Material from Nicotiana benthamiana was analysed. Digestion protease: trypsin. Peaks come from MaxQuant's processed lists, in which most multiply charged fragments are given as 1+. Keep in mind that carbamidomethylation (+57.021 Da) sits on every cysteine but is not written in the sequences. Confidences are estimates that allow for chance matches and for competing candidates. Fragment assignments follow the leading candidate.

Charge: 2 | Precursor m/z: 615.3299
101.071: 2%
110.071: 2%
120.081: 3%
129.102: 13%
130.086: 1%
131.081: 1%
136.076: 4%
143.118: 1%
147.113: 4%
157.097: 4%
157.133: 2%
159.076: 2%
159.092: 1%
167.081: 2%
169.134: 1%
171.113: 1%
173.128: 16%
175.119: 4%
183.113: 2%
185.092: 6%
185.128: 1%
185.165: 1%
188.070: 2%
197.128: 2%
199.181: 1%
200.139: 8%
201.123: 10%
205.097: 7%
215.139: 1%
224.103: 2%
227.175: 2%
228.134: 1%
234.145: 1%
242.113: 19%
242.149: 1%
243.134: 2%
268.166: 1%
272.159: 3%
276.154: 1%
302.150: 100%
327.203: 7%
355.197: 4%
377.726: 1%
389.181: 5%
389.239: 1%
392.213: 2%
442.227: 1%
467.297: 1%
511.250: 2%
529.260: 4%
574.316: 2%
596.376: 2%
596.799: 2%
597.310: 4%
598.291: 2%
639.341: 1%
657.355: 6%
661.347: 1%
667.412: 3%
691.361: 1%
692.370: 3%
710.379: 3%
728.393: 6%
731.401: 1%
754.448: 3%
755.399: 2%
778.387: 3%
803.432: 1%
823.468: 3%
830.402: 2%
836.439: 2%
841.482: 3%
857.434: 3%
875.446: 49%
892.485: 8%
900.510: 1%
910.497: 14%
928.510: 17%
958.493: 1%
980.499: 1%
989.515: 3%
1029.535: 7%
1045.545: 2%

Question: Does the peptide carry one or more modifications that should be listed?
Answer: Negative.

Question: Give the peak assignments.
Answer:
ion	m/z
y1	205.097
y2	302.150
y3	389.181
y8	830.402
y9	958.493
y10	1029.535
b2	201.123
b3	272.159
b6	596.376
b7	667.412
b8	754.448
b8++	377.726
b9	841.482
b10	928.510
b2-H2O	183.113
b9-H2O	823.468
b10-H2O	910.497
a2	173.128
a10	900.510
AS-CO internal	131.081
VA-CO internal	143.118
SP-CO internal	157.097
AS internal	159.076
SP-H2O internal	167.081
PV-CO internal	169.134
VA internal	171.113
SP internal	185.092
PV internal	197.128
AK internal	200.139
PVA internal	268.166
PVAS internal	355.197
PVASS internal	442.227
PVASSS internal	529.260
imm(W)	159.092

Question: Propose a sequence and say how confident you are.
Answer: TVAKPVASSSPW [99%]

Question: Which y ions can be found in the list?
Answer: y1, y2, y3, y8, y9 and y10.